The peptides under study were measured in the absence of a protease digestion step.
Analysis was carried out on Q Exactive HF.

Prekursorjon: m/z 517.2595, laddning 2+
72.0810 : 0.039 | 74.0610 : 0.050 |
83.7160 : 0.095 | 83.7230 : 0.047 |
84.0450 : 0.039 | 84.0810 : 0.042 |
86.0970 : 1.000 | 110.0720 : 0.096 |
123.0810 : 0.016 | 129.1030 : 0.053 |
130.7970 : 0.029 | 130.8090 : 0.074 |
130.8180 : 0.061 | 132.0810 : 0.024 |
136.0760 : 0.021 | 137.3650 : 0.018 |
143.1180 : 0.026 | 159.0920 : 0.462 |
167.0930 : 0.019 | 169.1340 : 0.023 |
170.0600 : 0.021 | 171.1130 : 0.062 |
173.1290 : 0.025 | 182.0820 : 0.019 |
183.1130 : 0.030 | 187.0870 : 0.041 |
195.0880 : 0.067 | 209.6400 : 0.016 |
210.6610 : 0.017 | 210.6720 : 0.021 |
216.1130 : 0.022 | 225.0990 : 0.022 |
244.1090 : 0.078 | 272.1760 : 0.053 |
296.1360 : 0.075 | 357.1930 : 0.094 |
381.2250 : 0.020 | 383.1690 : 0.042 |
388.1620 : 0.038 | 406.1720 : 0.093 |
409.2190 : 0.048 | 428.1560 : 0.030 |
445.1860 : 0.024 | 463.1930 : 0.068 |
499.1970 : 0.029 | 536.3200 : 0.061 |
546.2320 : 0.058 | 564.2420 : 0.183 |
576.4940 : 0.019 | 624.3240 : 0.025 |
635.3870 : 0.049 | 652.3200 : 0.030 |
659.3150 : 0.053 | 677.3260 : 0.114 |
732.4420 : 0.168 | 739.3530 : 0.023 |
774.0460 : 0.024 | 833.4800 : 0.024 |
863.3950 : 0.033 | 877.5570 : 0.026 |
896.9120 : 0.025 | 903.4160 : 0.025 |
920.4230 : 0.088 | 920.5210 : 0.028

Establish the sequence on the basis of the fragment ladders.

For the precursor at m/z 517.2595 in charge state 2+, the neutral mass is 1032.504 Da.

y ions, from the C-terminus, starting at water plus a proton (19.018):
y1 182.0820: +163.0642 = Y
y3 406.1720: +224.0900 = a gap, perhaps H + S
y4 463.1930: +57.0210 = G
y5 564.2420: +101.0490 = T
y6 677.3260: +113.0840 = L/I
y8 920.4230: +243.0970 = a gap, perhaps D + Q, or E + N, or G + W
Difference between MH+ and the last y ion: 113.09 = L/I

Beginning at a proton (1.007), read the b ions from the N-terminus:
b2 171.1130: +170.1057 = a gap, perhaps A + V, or G + L/I
b3 357.1930: +186.0800 = W

b 171.1130 plus y 920.4230 differs from the neutral mass plus two protons by 57.02 = G

Partial sequence: LGWLTG<gap 224.0900>Y. I and L are not distinguished.

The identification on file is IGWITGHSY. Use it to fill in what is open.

224.0900 Da is HS, whose residues add up to 224.091.
Peptide mass: 1032.503 Da (calculated).

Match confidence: almost certain, 99%
Identified fragments:
- 182.08: y1
- 406.17: y3
- 463.19: y4
- 564.24: y5
- 677.33: y6
- 920.42: y8
- 171.11: b2
- 357.19: b3
- 388.16: y3-H2O
- 445.19: y4-H2O
- 546.23: y5-H2O
- 659.32: y6-H2O
- 143.12: a2
- 167.09: internal GH-CO
- 195.09: internal GH
- 216.11: internal GW-CO
- 225.10: internal HS
- 244.11: internal GW
- 296.14: internal TGH
- 383.17: internal TGHS
- 409.22: internal ITGH
- 74.06: imm T
- 86.10: imm L/I
- 110.07: imm H
- 136.08: imm Y
- 159.09: imm W